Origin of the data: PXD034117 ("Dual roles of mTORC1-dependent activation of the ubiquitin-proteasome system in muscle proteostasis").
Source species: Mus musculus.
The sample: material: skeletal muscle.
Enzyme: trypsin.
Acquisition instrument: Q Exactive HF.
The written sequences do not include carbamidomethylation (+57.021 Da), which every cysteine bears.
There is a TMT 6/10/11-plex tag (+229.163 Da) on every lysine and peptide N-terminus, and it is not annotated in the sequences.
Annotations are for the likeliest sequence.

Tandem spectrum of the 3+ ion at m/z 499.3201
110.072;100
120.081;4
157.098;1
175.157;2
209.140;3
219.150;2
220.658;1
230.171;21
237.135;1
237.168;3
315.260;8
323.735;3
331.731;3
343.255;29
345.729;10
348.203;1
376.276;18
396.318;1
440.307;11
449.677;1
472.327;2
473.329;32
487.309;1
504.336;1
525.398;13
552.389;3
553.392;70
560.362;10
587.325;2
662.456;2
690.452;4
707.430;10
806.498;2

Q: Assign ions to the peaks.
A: Imm-H (110.07), b3 (553.39), y2 (473.33), b1 (343.26), whole tag (230.17), y1 (376.28), a3 (525.40), b2 (440.31), b4^2 (345.73), y4 (707.43), y3 (560.36), a1 (315.26), b4 (690.45), Imm-F (120.08), internal HV-CO (209.14), y2^2 (237.17), a4 (662.46), y5 (806.50), internal HV (237.14), internal PLH (348.20)

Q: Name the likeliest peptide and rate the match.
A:
* IPLHVFSPK 0.99

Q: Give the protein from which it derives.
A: Isoform 2 of PDZ and LIM domain protein 5 (Pdlim5, Q8CI51-2), residues 310 to 318; number of other genes with the same peptide: 2.